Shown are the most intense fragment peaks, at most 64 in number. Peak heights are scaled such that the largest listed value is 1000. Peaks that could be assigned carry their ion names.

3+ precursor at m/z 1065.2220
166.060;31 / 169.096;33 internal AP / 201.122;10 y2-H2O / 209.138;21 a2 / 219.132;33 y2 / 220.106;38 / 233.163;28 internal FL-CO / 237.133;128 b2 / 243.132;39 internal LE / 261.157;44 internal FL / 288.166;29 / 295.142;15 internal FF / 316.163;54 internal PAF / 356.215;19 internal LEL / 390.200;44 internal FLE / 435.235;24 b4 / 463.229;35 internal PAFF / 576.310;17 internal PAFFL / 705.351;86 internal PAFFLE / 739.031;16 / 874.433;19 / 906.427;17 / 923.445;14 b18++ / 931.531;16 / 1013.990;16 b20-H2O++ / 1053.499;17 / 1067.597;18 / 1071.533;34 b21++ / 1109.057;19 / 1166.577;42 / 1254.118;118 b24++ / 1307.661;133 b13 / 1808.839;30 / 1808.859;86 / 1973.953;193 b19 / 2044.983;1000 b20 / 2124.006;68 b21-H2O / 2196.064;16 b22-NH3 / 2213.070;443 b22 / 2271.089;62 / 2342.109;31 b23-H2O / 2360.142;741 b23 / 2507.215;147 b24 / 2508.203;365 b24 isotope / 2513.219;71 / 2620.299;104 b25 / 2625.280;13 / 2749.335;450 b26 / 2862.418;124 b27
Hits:
- VHPTLGSGTAETRPPENTQAPAFFLELLSL: 90%
PTMs: none
Theoretical neutral mass: 3192.6455 Da
Precursor error: -0.4 ppm
Explained intensity: 90%
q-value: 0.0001
Source protein: Serine/threonine-protein kinase/endoribonuclease IRE2 (ERN2, Q76MJ5)
Residues: 376-405
Organism: Homo sapiens
Precursor neutral mass: 3192.644 Da
Termini: one end was not made by the enzyme

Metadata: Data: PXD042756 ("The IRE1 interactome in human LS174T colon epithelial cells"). Species: Homo sapiens. Sample details: strain: LS174T; material: colon epithelial cell line. The digestion used trypsin. Data acquired on Q Exactive. The peak lists were processed by MaxQuant, which moves fragments of known charge to their 1+ m/z.